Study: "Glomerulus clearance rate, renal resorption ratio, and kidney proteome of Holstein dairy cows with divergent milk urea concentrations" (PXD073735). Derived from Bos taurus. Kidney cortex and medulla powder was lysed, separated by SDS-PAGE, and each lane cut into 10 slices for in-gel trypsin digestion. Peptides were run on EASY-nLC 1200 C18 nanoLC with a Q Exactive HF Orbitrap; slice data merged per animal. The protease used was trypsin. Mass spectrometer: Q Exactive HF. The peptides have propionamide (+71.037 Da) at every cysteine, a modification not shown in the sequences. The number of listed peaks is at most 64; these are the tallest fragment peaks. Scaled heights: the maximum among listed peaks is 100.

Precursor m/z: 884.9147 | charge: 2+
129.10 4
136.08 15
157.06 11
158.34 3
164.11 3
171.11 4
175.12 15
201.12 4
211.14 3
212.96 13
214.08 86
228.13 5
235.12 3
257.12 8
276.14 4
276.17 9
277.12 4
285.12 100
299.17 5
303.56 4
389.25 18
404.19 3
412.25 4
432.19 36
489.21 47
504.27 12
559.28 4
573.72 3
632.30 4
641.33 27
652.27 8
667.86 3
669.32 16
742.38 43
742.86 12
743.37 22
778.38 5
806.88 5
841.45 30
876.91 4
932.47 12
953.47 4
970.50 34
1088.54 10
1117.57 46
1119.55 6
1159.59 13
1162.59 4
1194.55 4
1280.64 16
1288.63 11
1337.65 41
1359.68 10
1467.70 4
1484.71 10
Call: [Formyl]-GAGAFGYFEVTHDITR
Estimated confidence: 90%
Also possible: nothing close
Formula: C80H113N21O25
Bonds covered: 14 of 15
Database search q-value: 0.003
Protein match: Catalase (CAT, P00432)
Protein positions: 78-93
Species: Bos taurus
Stretches of unproven order: G1-A2
Assignments: 136.08 Y immonium | 157.06 b2 | 175.12 y1 | 201.12 VT internal | 214.08 b3 | 257.12 a4 | 276.14 GAF internal | 276.17 y2 | 277.12 FE internal | 285.12 b4 | 389.25 y3 | 404.19 a5 | 432.19 b5 | 489.21 b6 | 504.27 y4 | 559.28 y9^2+ | 632.30 y10-NH3^2+ | 641.33 y5 | 652.27 b7 | 669.32 y11^2+ | 742.38 y6 | 742.86 y12^2+ | 778.38 y13^2+ | 806.88 y14^2+ | 841.45 y7 | 953.47 y8-NH3 | 970.50 y8 | 1117.57 y9 | 1280.64 y10 | 1337.65 y11 | 1467.70 y12-NH3 | 1484.71 y12